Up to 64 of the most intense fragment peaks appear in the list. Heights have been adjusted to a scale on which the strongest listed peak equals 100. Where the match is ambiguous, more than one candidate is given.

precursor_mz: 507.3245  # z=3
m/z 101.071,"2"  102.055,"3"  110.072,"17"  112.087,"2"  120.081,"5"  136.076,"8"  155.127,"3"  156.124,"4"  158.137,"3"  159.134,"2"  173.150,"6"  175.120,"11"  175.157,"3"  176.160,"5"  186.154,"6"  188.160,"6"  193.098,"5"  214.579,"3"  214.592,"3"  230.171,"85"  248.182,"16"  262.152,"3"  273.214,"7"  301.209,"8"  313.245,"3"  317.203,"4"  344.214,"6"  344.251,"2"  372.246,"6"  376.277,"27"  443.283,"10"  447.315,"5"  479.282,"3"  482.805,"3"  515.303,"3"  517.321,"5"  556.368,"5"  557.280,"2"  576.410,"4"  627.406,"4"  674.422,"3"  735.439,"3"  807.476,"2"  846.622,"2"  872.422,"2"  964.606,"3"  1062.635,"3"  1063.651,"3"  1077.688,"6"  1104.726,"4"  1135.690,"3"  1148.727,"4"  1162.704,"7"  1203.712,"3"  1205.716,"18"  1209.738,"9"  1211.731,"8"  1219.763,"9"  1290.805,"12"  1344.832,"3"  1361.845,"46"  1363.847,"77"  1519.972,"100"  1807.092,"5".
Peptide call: [+229.1629]-AAALAC[+57.0215]K[+229.1629]K[+229.1629] (very likely, 90%)
Modified residues: a TMT 6/10/11-plex tag on the N-terminus, carbamidomethylation on C6, a TMT 6/10/11-plex tag on K7 and a TMT 6/10/11-plex tag on K8; Error: -0.5 ppm; Bonds covered: 6 of 7; Protein: ATP-dependent RNA helicase DHX30 (DHX30, Q7L2E3); Residues: 304-311; Order not shown by the fragments: C6-K7
Peaks accounted for:
1519.97	parent
230.17	cleaved tag
376.28	y_1
443.28	b_3
1219.76	y_7
301.21	b_1
273.21	a_1
372.25	b_2
1077.69	y_5
556.37	b_4
627.41	b_5
1148.73	y_6
964.61	y_4
482.81	y_4^2+
344.25	a_2

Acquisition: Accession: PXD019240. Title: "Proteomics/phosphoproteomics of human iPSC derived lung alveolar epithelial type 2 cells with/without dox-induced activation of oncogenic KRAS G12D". Source species: Homo sapiens. Experimental condition: strain: iPSC line with NKX2-1 GFP and SFTPC tdTomato reporters; material: iPSC-derived alveolar epithelial type 2 cells; genotype: doxycycline-inducible KRAS G12D in AAVS1; extract: whole proteome; tmt mix: doxycycline vs vehicle. Protease for the digest: trypsin. Spectra from Q Exactive HF-X. Note that fragments of known charge are reported as if singly charged.